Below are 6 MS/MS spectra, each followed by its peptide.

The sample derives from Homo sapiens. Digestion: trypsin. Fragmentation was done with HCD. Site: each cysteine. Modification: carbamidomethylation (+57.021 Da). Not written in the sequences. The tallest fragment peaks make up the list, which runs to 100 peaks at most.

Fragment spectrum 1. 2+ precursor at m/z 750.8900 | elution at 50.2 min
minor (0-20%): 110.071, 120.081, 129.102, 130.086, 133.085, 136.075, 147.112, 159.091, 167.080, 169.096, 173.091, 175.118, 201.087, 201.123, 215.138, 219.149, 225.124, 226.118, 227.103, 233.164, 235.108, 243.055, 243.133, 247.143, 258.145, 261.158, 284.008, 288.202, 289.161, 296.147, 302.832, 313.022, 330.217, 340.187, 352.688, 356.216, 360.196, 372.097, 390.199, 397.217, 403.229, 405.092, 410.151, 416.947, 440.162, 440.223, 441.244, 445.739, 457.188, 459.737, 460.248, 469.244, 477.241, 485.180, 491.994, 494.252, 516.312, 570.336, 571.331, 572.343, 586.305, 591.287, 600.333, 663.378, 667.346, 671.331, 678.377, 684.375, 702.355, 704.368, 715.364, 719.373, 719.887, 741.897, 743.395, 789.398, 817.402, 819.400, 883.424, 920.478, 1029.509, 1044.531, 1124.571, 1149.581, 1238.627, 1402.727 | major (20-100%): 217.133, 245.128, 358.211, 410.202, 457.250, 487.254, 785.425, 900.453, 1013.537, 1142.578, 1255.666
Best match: PFLELDTNLPANR as its M+1 isotope
Confidence: highly likely, 90%
Calculated monoisotopic mass: 1498.7780 Da; Intensity explained: 76%
Fragment matches: 245.128 is b2; 217.133 is a2; 457.250 is y4; 900.453 is y8; 785.425 is y7; 1013.537 is y9; 1142.578 is y10; 358.211 is b3; 1255.666 is y11; 487.254 is b4; 120.081 is immonium F; 175.118 is y1; 570.336 is y5; 243.133 is internal LE; 684.375 is y6; 261.158 is internal FL; 600.333 is b5; 1402.727 is y12; 233.164 is internal FL-CO; 715.364 is b6; 1124.571 is y10-H2O; 440.223 is y4-NH3; 215.138 is internal LE-CO; 390.199 is internal FLE; 572.343 is a5; 883.424 is y8-NH3; 469.244 is b4-H2O; 1238.627 is y11-NH3; 289.161 is y2; 360.196 is y3; 225.124 is internal LE-H2O; 667.346 is y6-NH3; 169.096 is internal PA; 356.216 is internal LEL; 330.217 is a3

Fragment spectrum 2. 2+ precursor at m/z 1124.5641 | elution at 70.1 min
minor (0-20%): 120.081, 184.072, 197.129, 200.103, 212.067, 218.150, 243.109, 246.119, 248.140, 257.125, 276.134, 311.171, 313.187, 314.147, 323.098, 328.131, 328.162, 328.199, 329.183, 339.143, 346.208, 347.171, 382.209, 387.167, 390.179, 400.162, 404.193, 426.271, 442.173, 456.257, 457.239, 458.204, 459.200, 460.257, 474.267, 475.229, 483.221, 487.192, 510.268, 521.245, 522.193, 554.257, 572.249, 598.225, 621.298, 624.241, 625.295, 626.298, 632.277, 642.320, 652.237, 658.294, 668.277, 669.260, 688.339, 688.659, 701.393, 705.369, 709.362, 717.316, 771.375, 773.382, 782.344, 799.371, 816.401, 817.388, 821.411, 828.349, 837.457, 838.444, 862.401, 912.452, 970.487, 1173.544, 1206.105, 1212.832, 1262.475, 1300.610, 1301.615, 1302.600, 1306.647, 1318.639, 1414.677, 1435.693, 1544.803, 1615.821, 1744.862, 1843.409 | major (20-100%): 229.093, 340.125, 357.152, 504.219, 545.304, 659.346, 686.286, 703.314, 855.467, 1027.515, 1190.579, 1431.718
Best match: NNQFQALLQYGDPVNAQQAK as its M+1 isotope
Confidence: highly likely, 90%
Calculated monoisotopic mass: 2246.1080 Da; Intensity explained: 76%; Source protein: Polypyrimidine tract-binding protein 2 (PTBP2, Q9UKA9); Location: 216-235
Fragment matches: 855.467 is y8; 357.152 is b3; 1190.579 is y11; 659.346 is y6; 1027.515 is y10; 340.125 is b3-NH3; 1431.718 is y13; 229.093 is b2; 504.219 is b4; 703.314 is b6; 686.286 is b6-NH3; 545.304 is y5; 1301.615 is y12-NH3; 474.267 is y4; 1318.639 is y12; 838.444 is y8-NH3; 276.134 is internal QF; 799.371 is b7-NH3; 487.192 is b4-NH3; 457.239 is y4-NH3; 1544.803 is y14; 347.171 is internal FQA; 311.171 is internal PVN; 346.208 is y3; 329.183 is y3-NH3; 642.320 is y6-NH3; 218.150 is y2; 243.109 is internal NQ; 816.401 is b7; 510.268 is internal PVNAQ; 212.067 is b2-NH3; 313.187 is internal QAL; 404.193 is internal QFQ; 632.277 is b5; 382.209 is internal PVNA; 200.103 is internal QA; 328.162 is internal AQQ; 912.452 is b8-NH3; 328.199 is y3-H2O; 456.257 is y4-H2O; 314.147 is internal NAQ; 460.257 is internal FQAL; 970.487 is y9; 475.229 is internal QFQA; 390.179 is internal NQF; 1173.544 is y11-NH3; 426.271 is internal QALL; 339.143 is b3-H2O; 120.081 is immonium F; 248.140 is internal QF-CO; 197.129 is internal PV; 257.125 is internal QQ

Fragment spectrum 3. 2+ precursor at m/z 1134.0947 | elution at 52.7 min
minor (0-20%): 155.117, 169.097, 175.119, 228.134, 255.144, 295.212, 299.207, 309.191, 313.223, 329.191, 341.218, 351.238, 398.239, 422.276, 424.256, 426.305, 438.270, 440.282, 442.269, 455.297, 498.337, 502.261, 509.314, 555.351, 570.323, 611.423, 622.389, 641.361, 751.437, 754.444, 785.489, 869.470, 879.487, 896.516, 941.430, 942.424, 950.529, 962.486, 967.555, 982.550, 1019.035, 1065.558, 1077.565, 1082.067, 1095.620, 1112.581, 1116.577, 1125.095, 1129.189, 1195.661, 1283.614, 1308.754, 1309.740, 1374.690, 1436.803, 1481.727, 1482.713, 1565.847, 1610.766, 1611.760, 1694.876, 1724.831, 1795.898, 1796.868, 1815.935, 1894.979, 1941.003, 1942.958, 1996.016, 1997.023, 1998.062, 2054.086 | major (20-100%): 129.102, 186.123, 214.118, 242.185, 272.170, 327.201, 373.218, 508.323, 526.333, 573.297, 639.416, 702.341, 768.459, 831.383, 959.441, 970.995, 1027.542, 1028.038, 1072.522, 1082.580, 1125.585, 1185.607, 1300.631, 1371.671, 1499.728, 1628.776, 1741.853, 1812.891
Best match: NVLKAIEQADLLQEEAETPR
Confidence: almost certain, 99%
Calculated monoisotopic mass: 2266.1805 Da; Intensity explained: 88%; Source protein: AP-1 complex subunit sigma-2 (AP1S2, P56377); Location: 129-148
Fragment matches: 526.333 is b5; 214.118 is b2; 327.201 is b3; 1628.776 is y14; 1812.891 is y16; 1499.728 is y13; 639.416 is b6; 1371.671 is y12; 1741.853 is y15; 1125.585 is precursor-NH3(2+); 242.185 is internal LK; 1300.631 is y11; 1185.607 is y10; 959.441 is y8; 186.123 is a2; 373.218 is y3; 1028.038 is y18(2+) 13C; 1072.522 is y9; 272.170 is y2; 970.995 is y17(2+); 573.297 is y5; 768.459 is b7; 1027.542 is y18(2+); 702.341 is y6; 831.383 is y7; 1082.580 is b10; 508.323 is b5-H2O; 455.297 is b4; 896.516 is b8; 967.555 is b9; 1482.713 is y13-NH3; 1308.754 is b12; 1125.095 is precursor-H2O(2+); 502.261 is y4; 1195.661 is b11; 313.223 is internal LKA; 611.423 is a6; 498.337 is a5; 1611.760 is y14-H2O 13C; 426.305 is internal LKAI; 175.119 is y1; 1436.803 is b13; 1694.876 is b15; 299.207 is a3; 1894.979 is b17; 1610.766 is y14-H2O; 941.430 is y8-H2O; 622.389 is b6-NH3; 1481.727 is y13-H2O; 950.529 is b9-NH3; 255.144 is y2-NH3; 879.487 is b8-NH3; 309.191 is b3-H2O; 962.486 is y17-NH3(2+); 438.270 is b4-NH3; 1997.023 is b18 13C; 1565.847 is b14; 1065.558 is b10-NH3; 1724.831 is y15-NH3; 751.437 is b7-NH3; 2054.086 is y18; 1996.016 is b18; 1283.614 is y11-NH3

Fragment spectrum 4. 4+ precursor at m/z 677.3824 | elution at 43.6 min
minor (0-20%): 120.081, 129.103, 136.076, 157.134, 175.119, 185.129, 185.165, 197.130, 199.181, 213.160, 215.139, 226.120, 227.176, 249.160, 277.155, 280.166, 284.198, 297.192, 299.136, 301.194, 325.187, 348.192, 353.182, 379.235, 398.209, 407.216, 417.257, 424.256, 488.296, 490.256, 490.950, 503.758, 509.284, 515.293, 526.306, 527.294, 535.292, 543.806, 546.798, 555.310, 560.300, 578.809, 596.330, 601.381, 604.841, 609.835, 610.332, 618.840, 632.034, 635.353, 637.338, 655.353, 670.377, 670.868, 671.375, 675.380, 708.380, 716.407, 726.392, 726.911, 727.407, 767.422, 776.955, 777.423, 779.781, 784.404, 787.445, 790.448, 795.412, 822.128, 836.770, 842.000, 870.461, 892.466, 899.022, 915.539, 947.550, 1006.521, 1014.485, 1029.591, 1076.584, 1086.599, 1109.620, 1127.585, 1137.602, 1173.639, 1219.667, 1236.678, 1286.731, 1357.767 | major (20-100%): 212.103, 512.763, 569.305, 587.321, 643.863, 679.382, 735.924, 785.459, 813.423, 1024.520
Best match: ELQRQASPNIVIALSGNKADLANKR
Confidence: almost certain, 99%
Calculated monoisotopic mass: 2705.4937 Da; Intensity explained: 86%; Source protein: Ras-related protein Rab-5A (RAB5A, P20339); Location: 117-141
Fragment matches: 735.924 is y14(2+); 679.382 is y13(2+); 785.459 is y15(2+); 813.423 is b7; 643.863 is y12(2+); 569.305 is b10(2+); 587.321 is y11(2+); 1024.520 is b9; 212.103 is internal PN; 512.763 is b9(2+); 795.412 is b7-H2O; 787.445 is y7; 601.381 is y5; 543.806 is y10(2+); 842.000 is y16(2+); 1137.602 is b10; 947.550 is y18(2+); 726.392 is b6; 560.300 is b10-H2O(2+); 618.840 is b11(2+); 325.187 is internal PNI; 727.407 is y21(3+); 1173.639 is y11; 175.119 is y1; 716.407 is y6; 708.380 is b6-H2O; 632.034 is y18(3+); 899.022 is y17(2+); 1236.678 is b11; 215.139 is a2; 185.165 is internal IV-CO; 185.129 is internal IA; 213.160 is internal IV; 822.128 is y23(3+); 1086.599 is y10; 424.256 is internal PNIV; 671.375 is y13-NH3(2+) 13C; 670.868 is y13-NH3(2+); 490.950 is y14(3+); 488.296 is y4; 398.209 is b7-H2O(2+); 157.134 is internal IA-CO; 503.758 is b9-H2O(2+); 892.466 is b8-H2O; 610.332 is b11-NH3(2+); 675.380 is b12(2+); 578.809 is y11-NH3(2+); 635.353 is y12-NH3(2+); 284.198 is internal VIA; 915.539 is y8; 637.338 is b5-H2O; 417.257 is y3; 299.136 is internal SPN; 353.182 is b3-H2O; 609.835 is b11-H2O(2+); 1029.591 is y9; 1286.731 is y12; 670.377 is y13-H2O(2+); 527.294 is b4; 535.292 is y10-NH3(2+); 1357.767 is y13; 655.353 is b5; 407.216 is b7(2+); 509.284 is b4-H2O; 301.194 is y5(2+); 515.293 is y9(2+)

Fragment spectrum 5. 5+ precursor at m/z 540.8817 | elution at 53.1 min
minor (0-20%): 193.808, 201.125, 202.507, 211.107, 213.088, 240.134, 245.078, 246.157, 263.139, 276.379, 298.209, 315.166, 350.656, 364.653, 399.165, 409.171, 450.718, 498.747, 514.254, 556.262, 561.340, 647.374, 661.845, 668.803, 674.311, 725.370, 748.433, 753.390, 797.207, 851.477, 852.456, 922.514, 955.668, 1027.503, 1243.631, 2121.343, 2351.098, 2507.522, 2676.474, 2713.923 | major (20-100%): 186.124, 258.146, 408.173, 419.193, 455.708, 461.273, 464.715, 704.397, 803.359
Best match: M(+15.99)EKGEHSIVYLKPSYAFGSVGKEK
Confidence: highly likely, 90%
Calculated monoisotopic mass: 2699.3629 Da; Intensity explained: 55%; Source protein: Peptidyl-prolyl cis-trans isomerase FKBP4 (FKBP4, Q02790); Location: 211-234
Fragment matches: 461.273 is y4; 704.397 is y7; 408.173 is b7(2+); 455.708 is b8-H2O(2+); 186.124 is internal KG; 464.715 is b8(2+); 419.193 is internal PSYA; 258.146 is y2-H2O; 922.514 is y9; 514.254 is b9(2+); 399.165 is b7-H2O(2+); 1027.503 is b9; 851.477 is y8; 364.653 is b6(2+); 315.166 is internal EKG; 647.374 is y6; 201.125 is internal SI; 263.139 is internal VY; 213.088 is b2-CH4SO

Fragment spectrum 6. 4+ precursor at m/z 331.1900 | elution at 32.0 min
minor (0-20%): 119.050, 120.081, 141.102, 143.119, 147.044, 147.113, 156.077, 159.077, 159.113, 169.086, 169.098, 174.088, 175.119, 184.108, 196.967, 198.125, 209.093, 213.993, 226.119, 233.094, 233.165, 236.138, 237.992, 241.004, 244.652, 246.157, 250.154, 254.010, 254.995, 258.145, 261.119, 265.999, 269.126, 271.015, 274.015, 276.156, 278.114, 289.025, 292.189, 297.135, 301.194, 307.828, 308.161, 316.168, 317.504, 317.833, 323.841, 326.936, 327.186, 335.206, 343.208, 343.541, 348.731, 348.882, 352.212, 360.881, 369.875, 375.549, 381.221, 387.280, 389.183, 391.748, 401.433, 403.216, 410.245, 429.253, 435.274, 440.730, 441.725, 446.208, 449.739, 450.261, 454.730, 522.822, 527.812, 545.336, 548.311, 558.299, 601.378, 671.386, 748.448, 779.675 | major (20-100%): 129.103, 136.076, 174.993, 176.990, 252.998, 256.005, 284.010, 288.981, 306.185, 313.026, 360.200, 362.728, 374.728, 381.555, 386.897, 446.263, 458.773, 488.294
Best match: YNKPAFLKNAR
Confidence: almost certain, 99%
Calculated monoisotopic mass: 1320.7303 Da; Intensity explained: 40%; Source protein: Ubiquitin-conjugating enzyme E2 T (UBE2T, Q9NPD8); Location: 134-144
Fragment matches: 136.076 is immonium Y; 386.897 is y10(3+); 458.773 is y8(2+); 360.200 is y3; 306.185 is y8(3+); 488.294 is y4; 374.728 is y6(2+); 410.245 is y7(2+); 348.882 is y9(3+); 120.081 is immonium F; 301.194 is y5(2+); 601.378 is y5; 748.448 is y6; 246.157 is y2; 326.936 is precursor-NH3(4+); 175.119 is y1; 522.822 is y9(2+); 389.183 is b3-NH3; 244.652 is y4(2+); 316.168 is internal PAF; 671.386 is internal PAFLKN; 278.114 is b2; 327.186 is precursor-NH3(4+) 13C; 250.154 is y6(3+); 429.253 is internal PAFL; 236.138 is y4-NH3(2+); 450.261 is y8-NH3(2+)